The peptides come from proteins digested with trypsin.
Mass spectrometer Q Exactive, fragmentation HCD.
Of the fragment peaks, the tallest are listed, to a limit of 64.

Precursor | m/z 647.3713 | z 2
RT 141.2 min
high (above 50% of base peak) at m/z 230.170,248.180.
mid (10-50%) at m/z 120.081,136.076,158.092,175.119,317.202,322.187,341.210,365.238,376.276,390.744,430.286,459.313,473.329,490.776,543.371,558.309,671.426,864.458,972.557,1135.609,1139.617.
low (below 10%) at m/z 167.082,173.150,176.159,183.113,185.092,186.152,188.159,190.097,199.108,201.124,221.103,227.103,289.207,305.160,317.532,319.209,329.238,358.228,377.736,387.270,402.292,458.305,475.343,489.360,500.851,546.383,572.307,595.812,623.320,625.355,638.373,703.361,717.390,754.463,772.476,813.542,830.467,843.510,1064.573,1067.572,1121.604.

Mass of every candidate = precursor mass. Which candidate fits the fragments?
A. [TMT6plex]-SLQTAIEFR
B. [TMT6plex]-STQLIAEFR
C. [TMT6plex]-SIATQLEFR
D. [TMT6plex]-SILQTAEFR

The answer is D.

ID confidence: 99%
Fragment matches: 120.081: immonium F, 158.092: y_1-NH3, 175.119: y_1, 230.170: cleaved tag, 289.207: a_1, 305.160: y_2-NH3, 317.202: b_1, 322.187: y_2, 402.292: a_2, 430.286: b_2, 543.371: b_3, 623.320: y_5, 671.426: b_4, 754.463: b_5-H2O, 772.476: b_5, 843.510: b_6, 864.458: y_7, 972.557: b_7